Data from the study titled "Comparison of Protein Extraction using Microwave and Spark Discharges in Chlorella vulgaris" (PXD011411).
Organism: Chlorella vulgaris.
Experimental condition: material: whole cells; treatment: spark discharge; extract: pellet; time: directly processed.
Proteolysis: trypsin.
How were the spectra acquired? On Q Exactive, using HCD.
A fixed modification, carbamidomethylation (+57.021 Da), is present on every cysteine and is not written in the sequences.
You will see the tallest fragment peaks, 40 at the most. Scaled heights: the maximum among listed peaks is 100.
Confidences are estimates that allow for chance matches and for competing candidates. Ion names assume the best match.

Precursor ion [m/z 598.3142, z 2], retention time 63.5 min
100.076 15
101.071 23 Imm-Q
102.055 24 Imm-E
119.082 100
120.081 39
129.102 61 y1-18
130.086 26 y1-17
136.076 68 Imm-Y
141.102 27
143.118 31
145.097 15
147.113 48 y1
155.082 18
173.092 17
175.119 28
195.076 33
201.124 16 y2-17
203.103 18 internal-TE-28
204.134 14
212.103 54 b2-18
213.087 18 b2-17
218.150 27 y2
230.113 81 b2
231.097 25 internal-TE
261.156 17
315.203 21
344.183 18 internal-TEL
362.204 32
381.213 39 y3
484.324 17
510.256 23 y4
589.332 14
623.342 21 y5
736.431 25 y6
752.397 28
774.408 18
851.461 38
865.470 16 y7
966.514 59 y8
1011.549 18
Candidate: TQTELLEYAK (prob. 0.99)
Modifications: none
Elemental formula: C53H86N12O19
Calculated mass: 1194.6132 Da
Precursor mass error: +0.5 ppm
Share of listed intensity explained: 56%
Bonds covered: 8 of 9
Protein's organism: Chlorella vulgaris
Observed mass: 1194.614 Da
Probable second peptide in the scan: ATGIVYNITGGK (2+, m/z 597.33): b2 173.092, y2 204.134, y3 261.156, y4 362.204, y6 589.332, y7 752.397, y8 851.461